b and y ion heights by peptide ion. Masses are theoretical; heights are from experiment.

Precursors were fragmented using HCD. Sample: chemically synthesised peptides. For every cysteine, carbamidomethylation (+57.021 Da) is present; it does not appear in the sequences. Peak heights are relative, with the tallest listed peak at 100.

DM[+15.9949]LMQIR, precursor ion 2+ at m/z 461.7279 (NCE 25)
175.12	9	y_1
263.07	44	b_2
288.20	9	y_2
330.70	1	y_5++
376.15	15	b_3
404.21	4	y_6++
416.26	21	y_3
507.19	2	b_4
547.30	62	y_4
635.25	1	b_5
660.39	100	y_5
748.34	1	b_6

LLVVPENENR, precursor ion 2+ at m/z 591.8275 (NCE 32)
175.12	3	y_1
227.18	61	b_2
289.16	5	y_2
326.24	31	b_3
379.68	20	y_6++
418.20	1	y_3
425.31	2	b_4
429.21	3	y_7++
532.25	8	y_4
661.29	4	y_5
758.34	100	y_6
857.41	25	y_7
956.48	27	y_8
1069.56	1	y_9

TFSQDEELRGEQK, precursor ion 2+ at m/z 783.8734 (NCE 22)
275.17	67	y_2
461.24	20	y_4
579.24	44	b_5
659.82	100	y_11++
730.42	22	y_6
733.35	33	y_12++
988.51	47	y_8
1103.53	26	y_9
1292.58	66	b_11

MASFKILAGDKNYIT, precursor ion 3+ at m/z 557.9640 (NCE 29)
120.07	100	y_1
203.08	52	b_2
233.15	13	y_2
283.14	8	b_5++
290.12	13	b_3
565.28	10	b_5
618.35	7	y_11++
638.84	31	b_12++
678.36	44	b_6
720.37	87	b_13++
735.40	20	y_13++
770.92	20	y_14++
776.91	12	b_14++
791.45	20	b_7
810.40	15	y_7
862.49	11	b_8
881.44	11	y_8
994.52	5	y_9
1107.60	6	y_10

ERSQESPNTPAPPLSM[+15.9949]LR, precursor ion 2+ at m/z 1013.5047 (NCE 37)
175.12	100	y_1
286.15	38	b_2
288.20	31	y_2
373.18	18	b_3
501.24	14	b_4
515.23	12	b_9++
630.28	67	b_5
647.80	7	b_12++
717.32	36	b_6
829.46	14	y_7
928.41	21	b_8
948.98	6	y_17++
997.55	16	y_9
1029.46	34	b_9
1126.51	7	b_10
1197.55	75	b_11
1294.60	5	b_12
1309.69	6	y_12
1591.77	4	b_15

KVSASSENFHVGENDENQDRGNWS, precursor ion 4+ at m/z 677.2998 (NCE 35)
106.05	100	y_1
228.17	40	b_2
292.13	28	y_2
315.20	10	b_3
473.27	9	b_5
544.26	87	b_10++
560.30	7	b_6
593.80	34	b_11++
619.29	16	y_5
622.31	15	b_12++
686.83	29	b_13++
734.32	59	y_6
743.85	25	b_14++
801.36	78	b_15++
803.39	22	b_8
805.69	30	b_22+++
862.38	40	y_7
865.88	20	b_16++
950.46	45	b_9
976.42	39	y_8
1087.52	21	b_10